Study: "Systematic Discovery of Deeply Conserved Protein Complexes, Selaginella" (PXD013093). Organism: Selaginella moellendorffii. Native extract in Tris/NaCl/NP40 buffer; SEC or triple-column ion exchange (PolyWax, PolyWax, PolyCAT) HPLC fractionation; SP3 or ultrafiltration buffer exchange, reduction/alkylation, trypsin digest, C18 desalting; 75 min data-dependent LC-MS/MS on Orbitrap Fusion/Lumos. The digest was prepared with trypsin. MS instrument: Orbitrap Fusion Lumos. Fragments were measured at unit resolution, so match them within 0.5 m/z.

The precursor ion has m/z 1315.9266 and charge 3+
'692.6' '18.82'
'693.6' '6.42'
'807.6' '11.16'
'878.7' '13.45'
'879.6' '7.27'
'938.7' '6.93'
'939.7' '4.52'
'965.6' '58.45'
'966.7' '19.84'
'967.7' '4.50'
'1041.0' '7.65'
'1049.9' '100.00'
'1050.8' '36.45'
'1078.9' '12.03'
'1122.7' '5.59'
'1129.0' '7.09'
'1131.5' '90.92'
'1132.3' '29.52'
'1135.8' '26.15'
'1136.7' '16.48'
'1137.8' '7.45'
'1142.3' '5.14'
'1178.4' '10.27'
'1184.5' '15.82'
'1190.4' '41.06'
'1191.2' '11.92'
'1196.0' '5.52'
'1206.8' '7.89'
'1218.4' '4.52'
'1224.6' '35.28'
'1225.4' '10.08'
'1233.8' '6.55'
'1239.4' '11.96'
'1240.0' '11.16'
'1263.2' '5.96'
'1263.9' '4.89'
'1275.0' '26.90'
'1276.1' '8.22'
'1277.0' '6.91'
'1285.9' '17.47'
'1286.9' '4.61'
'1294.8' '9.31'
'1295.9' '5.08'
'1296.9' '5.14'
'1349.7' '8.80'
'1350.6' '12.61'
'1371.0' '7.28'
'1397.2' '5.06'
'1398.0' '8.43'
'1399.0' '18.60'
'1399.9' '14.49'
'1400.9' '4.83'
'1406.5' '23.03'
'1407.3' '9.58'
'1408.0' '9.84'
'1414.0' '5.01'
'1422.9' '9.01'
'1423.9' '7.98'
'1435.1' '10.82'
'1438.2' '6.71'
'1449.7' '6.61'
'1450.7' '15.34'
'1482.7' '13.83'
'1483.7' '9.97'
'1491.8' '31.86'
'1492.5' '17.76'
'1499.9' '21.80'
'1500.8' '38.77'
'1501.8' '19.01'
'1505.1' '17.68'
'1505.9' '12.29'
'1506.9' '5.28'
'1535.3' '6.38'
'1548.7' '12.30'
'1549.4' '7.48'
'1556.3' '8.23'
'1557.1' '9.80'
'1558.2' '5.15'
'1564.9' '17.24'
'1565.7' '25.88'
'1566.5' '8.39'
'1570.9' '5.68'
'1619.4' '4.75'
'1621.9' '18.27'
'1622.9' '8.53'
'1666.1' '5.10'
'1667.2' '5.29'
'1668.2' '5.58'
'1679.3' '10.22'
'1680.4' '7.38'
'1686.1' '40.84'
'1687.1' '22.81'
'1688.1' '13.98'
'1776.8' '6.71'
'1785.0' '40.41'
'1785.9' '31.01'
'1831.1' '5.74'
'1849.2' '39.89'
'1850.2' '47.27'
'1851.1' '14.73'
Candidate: YLGPFSGESPSYLTGEYPGDYGWDTAGLSADPETFAK (confident)
Modified residues: none | Formula: C181H249N39O61 | Theoretical neutral mass: 3944.7581 Da | Backbone bonds with an ion: 17 of 36
Labelled peaks:
y20^2	1049.9
y21^2	1131.5
y9	965.6
b17 13C	1850.2
b16	1686.1
b17	1849.2
y24^2	1275.0
y11	1135.8
b26^2	1406.5
b16 13C	1687.1
b14	1499.9
y9 13C	966.7
y6	692.6
b13	1399.0
y28^2	1505.1
b12	1285.9
y11 13C	1136.7
b13 13C	1399.9
y8	878.7
y29^2	1548.7
y7	807.6
b27^2	1435.1
b15	1557.1
y14	1422.9
y14 13C	1423.9
y12	1206.8
y8 13C	879.6
b9	938.7
y6 13C	693.6
b17-18	1831.1
y22^2	1196.0
y16 13C	1667.2
b15 13C	1558.2
y16	1666.1
b12 13C	1286.9
b9 13C	939.7